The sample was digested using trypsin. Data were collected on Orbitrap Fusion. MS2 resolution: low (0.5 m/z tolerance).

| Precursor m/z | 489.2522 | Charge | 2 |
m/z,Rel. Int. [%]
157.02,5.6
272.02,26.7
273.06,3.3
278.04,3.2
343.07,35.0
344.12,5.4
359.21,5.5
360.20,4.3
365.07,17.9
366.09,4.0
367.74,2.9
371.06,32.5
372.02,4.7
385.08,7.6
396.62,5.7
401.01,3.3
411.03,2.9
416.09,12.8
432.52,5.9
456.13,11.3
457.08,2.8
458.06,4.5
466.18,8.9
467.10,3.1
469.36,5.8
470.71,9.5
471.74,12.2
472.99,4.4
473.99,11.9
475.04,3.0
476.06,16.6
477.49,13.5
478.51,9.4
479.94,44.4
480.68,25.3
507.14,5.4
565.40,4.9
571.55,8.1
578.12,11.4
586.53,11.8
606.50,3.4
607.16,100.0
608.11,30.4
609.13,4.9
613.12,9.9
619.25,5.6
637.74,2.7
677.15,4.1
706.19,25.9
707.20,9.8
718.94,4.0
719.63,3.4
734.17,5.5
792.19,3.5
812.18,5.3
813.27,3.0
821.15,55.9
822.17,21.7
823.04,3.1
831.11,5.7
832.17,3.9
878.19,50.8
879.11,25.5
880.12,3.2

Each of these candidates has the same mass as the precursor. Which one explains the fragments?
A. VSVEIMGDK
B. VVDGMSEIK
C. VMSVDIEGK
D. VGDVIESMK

VGDVIESMK, listed as D.

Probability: 0.99
Matched peaks: y(5)+ at 607.16 | y(7)+ at 821.15 | y(8)+ at 878.19 | parent-H2O++ at 479.94 | b(4)+ at 371.06 | y(5)+ iso1 at 608.11 | b(3)+ at 272.02 | y(6)+ at 706.19 | y(8)+ iso1 at 879.11 | y(7)+ iso1 at 822.17 | y(3)+ at 365.07 | y(4)-H2O+ at 476.06 | a(5)+ at 456.13 | b(6)+ at 613.12 | y(6)+ iso1 at 707.20 | b(5)-H2O+ at 466.18 | b(2)+ at 157.02 | b(4)+ iso1 at 372.02 | y(3)+ iso1 at 366.09 | y(2)+ at 278.04 | b(5)-H2O+ iso1 at 467.10 | y(7)++ at 411.03